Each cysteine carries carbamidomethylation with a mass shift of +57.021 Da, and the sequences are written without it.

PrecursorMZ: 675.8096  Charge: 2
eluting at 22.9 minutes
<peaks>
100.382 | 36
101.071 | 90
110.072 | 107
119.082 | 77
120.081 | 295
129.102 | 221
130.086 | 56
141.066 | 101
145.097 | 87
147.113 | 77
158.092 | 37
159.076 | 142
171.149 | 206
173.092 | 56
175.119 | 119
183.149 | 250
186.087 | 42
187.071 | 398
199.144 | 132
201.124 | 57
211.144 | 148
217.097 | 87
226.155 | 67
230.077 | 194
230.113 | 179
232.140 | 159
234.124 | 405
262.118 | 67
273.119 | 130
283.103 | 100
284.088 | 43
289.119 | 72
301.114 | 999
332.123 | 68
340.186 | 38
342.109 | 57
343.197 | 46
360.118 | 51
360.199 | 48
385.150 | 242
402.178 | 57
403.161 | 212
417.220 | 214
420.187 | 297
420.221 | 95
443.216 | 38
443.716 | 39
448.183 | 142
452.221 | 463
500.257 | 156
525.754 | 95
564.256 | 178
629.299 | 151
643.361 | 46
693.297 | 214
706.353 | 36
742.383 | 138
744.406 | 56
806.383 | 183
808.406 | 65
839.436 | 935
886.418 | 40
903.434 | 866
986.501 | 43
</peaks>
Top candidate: ADNFPLEM(+15.99)GQGR (confidence 0.99)
Chemical formula: C56H87N17O20S | Calculated monoisotopic mass: 1349.6034 Da | Precursor mass error: +0.9 ppm | Intensity explained: 75% | Bonds covered: 10 of 11 | Source protein: Trigger factor (tig, B6EHK2) | Protein positions: 182-193 | Species: Aliivibrio salmonicida | Observed mass: 1349.605 Da
Fragment ions: b3 at 301.11; y8-64 at 839.44; y8 at 903.43; y8^2 at 452.22; internal-NF-28 at 234.12; b2 at 187.07; a4 at 420.19; imm. F at 120.08; internal-PL-28 at 183.15; y4 at 417.22; y6 at 693.30; internal-DN at 230.08; y7 at 806.38; y5 at 564.26; y2 at 232.14; y5-64 at 500.26; y6-64 at 629.30; internal-PL at 211.14; a2 at 159.08; b4 at 448.18; y7-64 at 742.38; a3 at 273.12; y1 at 175.12; b3-18 at 283.10; y8-64^2 at 420.22; y9^2 at 525.75; imm. Q at 101.07; internal-NF at 262.12; y3 at 360.20; b3-17 at 284.09; y9-64 at 986.50; internal-GQ at 186.09; y8-18^2 M+1 at 443.72; y8-18^2 at 443.22; internal-PLE at 340.19; y1-17 at 158.09

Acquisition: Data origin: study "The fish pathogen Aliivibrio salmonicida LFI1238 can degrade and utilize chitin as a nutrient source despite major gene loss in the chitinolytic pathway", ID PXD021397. Taxonomy: Aliivibrio salmonicida LFI1238. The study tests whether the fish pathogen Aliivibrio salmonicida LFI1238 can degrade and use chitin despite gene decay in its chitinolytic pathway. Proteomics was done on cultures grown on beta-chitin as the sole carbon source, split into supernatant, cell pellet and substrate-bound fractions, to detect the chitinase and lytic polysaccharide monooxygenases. Conditions of this sample: strain: LFI1238; medium: minimal medium with 1% beta-chitin as sole carbon source; time: mid-exponential phase. Digested with trypsin. How were the spectra acquired? On Q Exactive, using HCD.